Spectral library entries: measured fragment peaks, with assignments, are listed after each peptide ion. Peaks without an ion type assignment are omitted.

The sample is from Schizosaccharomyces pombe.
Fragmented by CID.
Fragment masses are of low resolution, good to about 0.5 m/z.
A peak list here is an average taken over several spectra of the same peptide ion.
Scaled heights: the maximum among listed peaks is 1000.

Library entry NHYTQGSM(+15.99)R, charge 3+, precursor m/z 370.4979
233.60  76 (y4^2); 313.60  707 (b5-18^2); 322.60  472 (b5^2); 364.50  321 (precursor-18^3); 394.70  38 (b7^2)
409.20  109 (y3); 415.20  31 (b3); 448.20  304 (y4-18); 449.30  26 (y4-18 13C); 466.20  1000 (y4)
467.30  61 (y4 13C); 516.20  164 (b4); 517.30  24 (b4 13C); 644.30  102 (b5)
Confidence: 99%

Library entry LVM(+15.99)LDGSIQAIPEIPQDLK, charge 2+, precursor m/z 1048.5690
600.40  264 (y5); 601.40  33 (y5 13C); 713.40  37 (y6); 827.40  23 (b8-18); 845.50  25 (b8)
939.50  1000 (y8); 940.50  250 (y8 13C); 973.50  22 (b9); 1026.40  46 (b10-18); 1123.60  42 (y10)
1124.60  16 (y10 13C); 1139.50  231 (b11-18); 1157.50  529 (b11); 1158.60  160 (b11 13C); 1234.60  20 (y11-17)
1251.60  37 (y11); 1252.70  15 (y11 13C); 1383.50  24 (b13); 1384.60  10 (b13 13C); 1478.60  52 (b14-18)
1496.70  223 (b14); 1497.80  99 (b14 13C); 1508.80  23 (y14)
Confidence: 99%

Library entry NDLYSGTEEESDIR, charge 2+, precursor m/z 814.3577
288.30  136 (y2); 326.10  39 (b3-17); 343.20  354 (b3); 403.20  47 (y3); 490.30  112 (y4)
506.30  135 (b4); 575.30  48 (b5-18); 593.30  86 (b5); 619.40  133 (y5); 620.60  36 (y5 13C)
632.20  28 (b6-18); 643.50  60 (y11^2); 691.10  100 (y12-18^2); 699.90  153 (y12^2); 733.30  80 (b7-18)
748.30  238 (y6); 749.40  68 (y6 13C); 751.30  56 (b7); 805.40  163 (precursor-18^2); 862.40  55 (b8-18)
877.50  184 (y7); 978.40  126 (y8); 1009.40  66 (b9); 1017.50  76 (y9-18); 1035.40  432 (y9)
1036.50  93 (y9 13C); 1104.40  164 (y10-18); 1105.40  60 (y10-18 13C); 1120.40  66 (b10-18); 1122.40  1000 (y10)
1123.50  222 (y10 13C); 1138.50  106 (b10); 1139.30  42 (b10 13C); 1268.70  45 (y11-17); 1285.40  509 (y11)
1286.60  168 (y11 13C); 1322.50  63 (b12-18); 1340.40  123 (b12); 1341.50  56 (b12 13C); 1398.70  49 (y12)
1436.70  36 (b13-17); 1453.60  70 (b13)
Confidence: 99%